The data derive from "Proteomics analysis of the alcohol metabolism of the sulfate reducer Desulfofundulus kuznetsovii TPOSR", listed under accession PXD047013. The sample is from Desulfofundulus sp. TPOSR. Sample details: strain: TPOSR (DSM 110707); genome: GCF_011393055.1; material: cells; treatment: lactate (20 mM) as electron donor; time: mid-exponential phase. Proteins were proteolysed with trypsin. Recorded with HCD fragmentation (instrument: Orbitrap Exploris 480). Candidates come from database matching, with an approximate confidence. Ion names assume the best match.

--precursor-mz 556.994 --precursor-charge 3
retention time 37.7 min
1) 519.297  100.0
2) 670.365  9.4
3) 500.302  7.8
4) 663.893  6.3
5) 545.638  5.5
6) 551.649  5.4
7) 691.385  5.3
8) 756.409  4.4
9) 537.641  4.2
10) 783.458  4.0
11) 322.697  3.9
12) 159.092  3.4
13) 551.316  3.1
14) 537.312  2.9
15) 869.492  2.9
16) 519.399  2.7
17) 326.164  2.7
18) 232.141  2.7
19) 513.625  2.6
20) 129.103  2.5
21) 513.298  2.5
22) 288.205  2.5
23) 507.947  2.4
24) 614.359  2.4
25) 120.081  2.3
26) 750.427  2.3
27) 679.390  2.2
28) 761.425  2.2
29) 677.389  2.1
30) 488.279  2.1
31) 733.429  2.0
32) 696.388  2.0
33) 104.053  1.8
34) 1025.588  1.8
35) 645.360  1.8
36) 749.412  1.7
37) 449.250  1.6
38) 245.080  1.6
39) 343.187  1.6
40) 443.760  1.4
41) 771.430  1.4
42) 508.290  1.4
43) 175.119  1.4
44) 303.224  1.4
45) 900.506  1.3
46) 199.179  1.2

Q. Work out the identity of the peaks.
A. 288.205 -> y2+ +RI; 488.279 -> y4+ +AE; 322.697 -> y5++ +R; 443.760 -> y7++ +LE; 500.302 -> y8++ +I; 614.359 -> y10++ +VE; 663.893 -> y11++ +V; 343.187 -> b2+ +WR; 670.365 -> b5+ +VVE; 783.458 -> b6+ +I; 1025.588 -> b8+ +LE; 513.298 -> b8++; 691.385 -> b11++ +RAE; 756.409 -> y6-NH3+; 869.492 -> y7-NH3+; 733.429 -> y12-NH3++; 326.164 -> b2-NH3+; 551.316 -> precursor-NH3+++; 159.092 -> immonium W; 551.649 -> precursor-NH3+++ iso1

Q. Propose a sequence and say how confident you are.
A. WRVVEILERAERI
ID confidence: confident, 99%